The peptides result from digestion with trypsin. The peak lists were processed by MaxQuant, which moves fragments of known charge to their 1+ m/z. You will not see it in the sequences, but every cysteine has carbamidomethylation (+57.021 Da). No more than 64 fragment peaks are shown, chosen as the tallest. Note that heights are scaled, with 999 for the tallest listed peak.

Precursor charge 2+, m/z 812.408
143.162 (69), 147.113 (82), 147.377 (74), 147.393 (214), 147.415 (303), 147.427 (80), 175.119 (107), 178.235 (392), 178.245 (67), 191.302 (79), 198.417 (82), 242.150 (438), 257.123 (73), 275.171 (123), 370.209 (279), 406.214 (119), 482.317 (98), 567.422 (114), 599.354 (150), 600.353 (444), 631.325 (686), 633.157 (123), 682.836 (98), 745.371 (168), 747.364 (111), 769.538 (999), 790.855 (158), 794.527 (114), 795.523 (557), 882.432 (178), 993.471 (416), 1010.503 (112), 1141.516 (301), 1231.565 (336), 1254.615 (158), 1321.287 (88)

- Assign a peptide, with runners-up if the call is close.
  LQQLMQHNPQMGAK [99%]

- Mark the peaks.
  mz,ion
147.113,y1
275.171,y3
406.214,y4
631.325,y6
745.371,y7
882.432,y8
1010.503,y9
1141.516,y10
1254.615,y11
242.150,b2
370.209,b3
993.471,y9-NH3
747.364,y13-NH3(2+)

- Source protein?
  Transcriptional regulator ATRX homolog isoform X1 (LOC113495805, A0A7E5VQI4, Trichoplusia ni), residues 1956 to 1969.